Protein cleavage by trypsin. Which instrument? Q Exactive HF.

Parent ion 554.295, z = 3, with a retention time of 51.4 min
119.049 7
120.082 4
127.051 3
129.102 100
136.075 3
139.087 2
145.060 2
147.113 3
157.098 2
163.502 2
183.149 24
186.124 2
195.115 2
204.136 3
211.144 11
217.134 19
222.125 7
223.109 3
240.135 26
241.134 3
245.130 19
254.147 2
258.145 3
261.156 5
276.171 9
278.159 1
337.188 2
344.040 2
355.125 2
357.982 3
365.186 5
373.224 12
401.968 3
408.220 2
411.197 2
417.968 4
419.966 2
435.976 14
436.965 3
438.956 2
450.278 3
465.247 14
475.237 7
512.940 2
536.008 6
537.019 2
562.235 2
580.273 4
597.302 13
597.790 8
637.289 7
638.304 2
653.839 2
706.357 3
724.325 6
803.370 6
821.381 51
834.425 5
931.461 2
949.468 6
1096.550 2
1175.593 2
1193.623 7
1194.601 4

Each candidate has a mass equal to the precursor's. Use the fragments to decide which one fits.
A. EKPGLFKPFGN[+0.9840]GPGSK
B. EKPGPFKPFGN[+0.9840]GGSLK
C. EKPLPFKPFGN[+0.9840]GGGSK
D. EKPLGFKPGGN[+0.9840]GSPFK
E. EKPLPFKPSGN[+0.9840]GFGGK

E, namely EKPLPFKPSGN[+0.9840]GFGGK.

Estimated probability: 99%
Peak assignments:
m/z 129.102: y1-H2O+
m/z 821.381: y9+
m/z 240.135: b2-H2O+
m/z 465.247: y5+
m/z 597.302: y12++
m/z 373.224: internal-PFK
m/z 637.289: y7+
m/z 475.237: y10++
m/z 724.325: y8+
m/z 949.468: y10+
m/z 803.370: y9-H2O+
m/z 261.156: y3+
m/z 580.273: y6+
m/z 120.082: immonium F
m/z 147.113: y1+
m/z 258.145: b2+
m/z 204.136: y2+
m/z 450.278: b4-H2O+
m/z 408.220: y4+
m/z 653.839: y13++
m/z 411.197: y9++
m/z 337.188: b3-H2O+
m/z 1096.550: y11+
m/z 186.124: y2-H2O+
m/z 1175.593: y12-H2O+
m/z 931.461: y10-H2O+